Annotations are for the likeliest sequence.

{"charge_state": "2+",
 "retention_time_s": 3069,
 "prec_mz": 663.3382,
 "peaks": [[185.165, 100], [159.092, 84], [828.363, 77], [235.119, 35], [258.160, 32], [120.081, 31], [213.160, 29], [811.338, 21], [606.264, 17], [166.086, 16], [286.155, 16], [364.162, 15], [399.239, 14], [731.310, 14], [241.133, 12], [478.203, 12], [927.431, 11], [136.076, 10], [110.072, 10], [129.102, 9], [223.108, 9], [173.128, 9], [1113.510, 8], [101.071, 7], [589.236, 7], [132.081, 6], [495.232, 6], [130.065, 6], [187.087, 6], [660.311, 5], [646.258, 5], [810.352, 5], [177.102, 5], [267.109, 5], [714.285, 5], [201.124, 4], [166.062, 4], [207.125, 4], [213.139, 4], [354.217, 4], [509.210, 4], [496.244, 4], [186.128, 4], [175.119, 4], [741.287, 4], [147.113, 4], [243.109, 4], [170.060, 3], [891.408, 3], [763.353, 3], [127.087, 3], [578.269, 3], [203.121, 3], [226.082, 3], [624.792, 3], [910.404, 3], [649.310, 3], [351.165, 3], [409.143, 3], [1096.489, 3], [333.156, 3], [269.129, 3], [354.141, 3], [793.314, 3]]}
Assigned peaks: 166.086 y1 +F; 223.108 y2 +G; 351.165 y3 +Q; 731.310 y6 +HEN; 828.363 y7 +P; 927.431 y8 +V; 1113.510 y9 +W; 213.160 b2 +LV; 399.239 b3 +W; 333.156 y3-H2O; 714.285 y6-NH3; 810.352 y7-H2O; 811.338 y7-NH3; 910.404 y8-NH3; 1096.489 y9-NH3; 185.165 a2; 207.125 internal PH-CO; 235.119 internal PH; 243.109 internal NQ; 258.160 internal VW-CO; 267.109 internal HE; 286.155 internal VW; 364.162 internal PHE; 478.203 internal PHEN; 509.210 internal HENQ; 606.264 internal PHENQ; 101.071 imm. Q; 110.072 imm. H; 120.081 imm. F; 159.092 imm. W
Ranked matches:
1. LVWVPHENQGF - 99%
PTMs: none
Chemical formula: C63H88N16O16
Calculated monoisotopic mass: 1324.6564 Da
Share of listed intensity explained: 79%
Backbone bonds with an ion: 7 of 10
Cleavage: one end was not made by the enzyme
Residues the ladder does not order: L1-V2, H6-N8

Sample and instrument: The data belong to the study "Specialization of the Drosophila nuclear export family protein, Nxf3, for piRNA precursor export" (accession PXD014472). The sample was obtained from Drosophila melanogaster. The study asks how piRNA precursors from dual-strand clusters in Drosophila ovaries are exported from the nucleus, and identifies Bootlegger and Nxf3 as required factors. Nxf3 was immunoprecipitated from wild-type ovaries and its co-purifying proteins were identified by mass spectrometry. Enzymatic digestion was performed using trypsin. MS2 spectra: HCD, acquired on Q Exactive HF.